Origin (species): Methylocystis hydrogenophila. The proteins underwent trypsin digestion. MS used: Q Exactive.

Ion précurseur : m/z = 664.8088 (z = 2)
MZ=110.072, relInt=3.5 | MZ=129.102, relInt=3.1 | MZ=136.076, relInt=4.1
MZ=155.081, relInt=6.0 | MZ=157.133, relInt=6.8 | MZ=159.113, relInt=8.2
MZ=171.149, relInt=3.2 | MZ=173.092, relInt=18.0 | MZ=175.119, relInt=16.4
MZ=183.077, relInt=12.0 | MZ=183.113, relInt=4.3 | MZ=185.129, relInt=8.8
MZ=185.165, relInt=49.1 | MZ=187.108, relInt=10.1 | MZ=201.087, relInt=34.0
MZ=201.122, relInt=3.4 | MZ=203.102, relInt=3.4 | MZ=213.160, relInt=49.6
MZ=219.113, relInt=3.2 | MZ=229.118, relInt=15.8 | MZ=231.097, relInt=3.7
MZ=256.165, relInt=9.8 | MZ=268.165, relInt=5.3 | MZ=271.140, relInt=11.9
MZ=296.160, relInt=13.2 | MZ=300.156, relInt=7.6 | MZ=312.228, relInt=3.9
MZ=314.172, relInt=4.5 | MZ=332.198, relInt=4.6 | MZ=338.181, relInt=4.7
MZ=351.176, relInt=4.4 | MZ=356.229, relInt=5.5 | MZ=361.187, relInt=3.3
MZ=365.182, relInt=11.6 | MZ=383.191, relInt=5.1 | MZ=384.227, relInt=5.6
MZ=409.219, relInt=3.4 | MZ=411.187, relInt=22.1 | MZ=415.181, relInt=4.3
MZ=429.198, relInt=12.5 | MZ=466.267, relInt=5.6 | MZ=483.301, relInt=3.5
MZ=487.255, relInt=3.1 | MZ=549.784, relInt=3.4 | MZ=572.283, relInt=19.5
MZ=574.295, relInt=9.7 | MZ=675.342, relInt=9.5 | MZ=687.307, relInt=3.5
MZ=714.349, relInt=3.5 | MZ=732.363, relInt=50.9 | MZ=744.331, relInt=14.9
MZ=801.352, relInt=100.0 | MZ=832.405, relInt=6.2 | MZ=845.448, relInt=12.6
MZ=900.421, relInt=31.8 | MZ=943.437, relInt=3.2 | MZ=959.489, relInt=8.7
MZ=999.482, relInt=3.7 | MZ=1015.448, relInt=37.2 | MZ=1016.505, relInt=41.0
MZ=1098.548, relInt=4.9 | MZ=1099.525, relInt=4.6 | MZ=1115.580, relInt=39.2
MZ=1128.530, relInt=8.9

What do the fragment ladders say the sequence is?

Precursor: m/z 664.8088; charge: 2+; neutral mass: 1327.603 Da.

The y ions, taken from the C-terminus, build up from water plus a proton (19.018):
y1 175.119: +156.101 = R
y2 338.181: +163.062 = Y
y3 409.219: +71.038 = A
y4 572.283: +163.064 = Y
y5 687.307: +115.024 = D
y6 744.331: +57.024 = G
y7 801.352: +57.021 = G
y8 900.421: +99.069 = V
y9 1015.448: +115.027 = D
y10 1128.530: +113.082 = L/I
Gap between the last y ion and the whole peptide (MH+): 200.08 = a gap that fits A + E (order open)

Reading the b ions from the N-terminus, with a proton (1.007) as the start:
b2 201.087: +200.080 = a gap that fits A + E (order open)
b3 314.172: +113.085 = L/I
b4 429.198: +115.026 = D

Combined: <200.080>LDVGGDYAYR. These steps give only the mass of each gap. L stands for leucine or isoleucine, which have the same mass.

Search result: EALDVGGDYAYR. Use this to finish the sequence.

EA weighs 200.080, for the gap of 200.080.
Its calculated mass is 1327.604 Da, and the precursor gives 1327.603.

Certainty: 99%
Matched peaks: 175.119 y1 | 338.181 y2 | 409.219 y3 | 572.283 y4 | 687.307 y5 | 744.331 y6 | 801.352 y7 | 900.421 y8 | 1015.448 y9 | 1128.530 y10 | 201.087 b2 | 314.172 b3 | 429.198 b4 | 183.077 b2-H2O | 296.160 b3-H2O | 411.187 b4-H2O | 173.092 a2 | 157.133 int AL-CO | 185.129 int AL | 201.122 int LD-CO | 229.118 int LD | 300.156 int ALD | 136.076 Y immonium